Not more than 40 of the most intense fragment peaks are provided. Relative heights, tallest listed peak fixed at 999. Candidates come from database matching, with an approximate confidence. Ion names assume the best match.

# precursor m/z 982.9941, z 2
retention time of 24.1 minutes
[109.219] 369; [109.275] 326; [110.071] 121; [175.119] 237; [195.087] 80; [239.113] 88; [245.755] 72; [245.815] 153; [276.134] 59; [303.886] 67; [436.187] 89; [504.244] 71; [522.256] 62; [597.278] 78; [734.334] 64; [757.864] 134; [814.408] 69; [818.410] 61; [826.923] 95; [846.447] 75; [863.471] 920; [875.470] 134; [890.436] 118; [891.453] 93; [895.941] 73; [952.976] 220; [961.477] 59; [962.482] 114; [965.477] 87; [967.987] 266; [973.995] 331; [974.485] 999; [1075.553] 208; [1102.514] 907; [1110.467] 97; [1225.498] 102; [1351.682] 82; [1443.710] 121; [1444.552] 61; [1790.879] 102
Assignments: y1 (175.119), y7 (863.471), y9 (1075.553), y13²⁺ (826.923), b5 (597.278), b6 (734.334), b7 (890.436), b9 (1102.514), b13²⁺ (757.864), b14²⁺ (814.408), b15 (1790.879), b15²⁺ (895.941), y7-NH3 (846.447), y8-NH3 (961.477), y11-NH3 (1351.682), y13-NH3²⁺ (818.410), parent-H2O²⁺ (973.995), parent-NH3²⁺ (974.485), immonium H (110.071)
Assignment: SPQHFHRPDQGINIYR (prob. 99%)
PTMs: none; Molecular formula: C87H129N29O24; Mass error: -1.5 ppm; Matched intensity: 63%; Bond coverage: 8 of 15; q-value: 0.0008; Neutral mass: 1963.974 Da; Residues whose order the peaks leave open: S1-Q3, H4-F5, P8-D9, Q10-N13

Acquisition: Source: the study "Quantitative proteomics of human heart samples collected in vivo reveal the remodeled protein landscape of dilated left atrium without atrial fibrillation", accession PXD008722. The sample was sourced from Homo sapiens. Sample details: material: right atrium biopsy; clinical group: mitral valve regurgitation; fraction: 9. Digestion: trypsin. Fragmentation was carried out by HCD, with Q Exactive as the instrument.